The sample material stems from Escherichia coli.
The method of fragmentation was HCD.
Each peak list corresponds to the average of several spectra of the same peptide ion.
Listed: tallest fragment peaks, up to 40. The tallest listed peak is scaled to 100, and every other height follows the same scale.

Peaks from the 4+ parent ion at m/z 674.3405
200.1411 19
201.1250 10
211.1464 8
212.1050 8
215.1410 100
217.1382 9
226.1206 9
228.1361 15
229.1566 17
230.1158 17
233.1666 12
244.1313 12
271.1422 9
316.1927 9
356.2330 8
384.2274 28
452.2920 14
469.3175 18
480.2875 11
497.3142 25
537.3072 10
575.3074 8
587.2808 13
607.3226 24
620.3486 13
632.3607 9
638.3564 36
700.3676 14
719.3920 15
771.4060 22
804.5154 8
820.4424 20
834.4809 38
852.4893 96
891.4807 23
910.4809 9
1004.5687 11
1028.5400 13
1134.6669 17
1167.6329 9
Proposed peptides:
1) KNESQLALDGGDN[Deamidated]LAYIATSMVNLR [very likely, 90%]
PTMs: deamidation on N13 | Elemental formula: C114H188N32O41S | Calculated mass: 2693.3330 Da | Cleavages seen: 10 of 24 | Source protein: Peptide chain release factor RF3 (prfC, P0A7I4) | Order not shown by the fragments: K1-S4, L8-A15, M21-R25
Peak assignments: y5 = 632.3607, y6 = 719.3920, y7 = 820.4424, y8 = 891.4807, y9 = 1004.5687, y10 = 1167.6329, b4 2+ = 230.1158, b5 = 587.2808, b6 = 700.3676, b7 = 771.4060, y10-H2O 2+ = 575.3074, b2-NH3 = 226.1206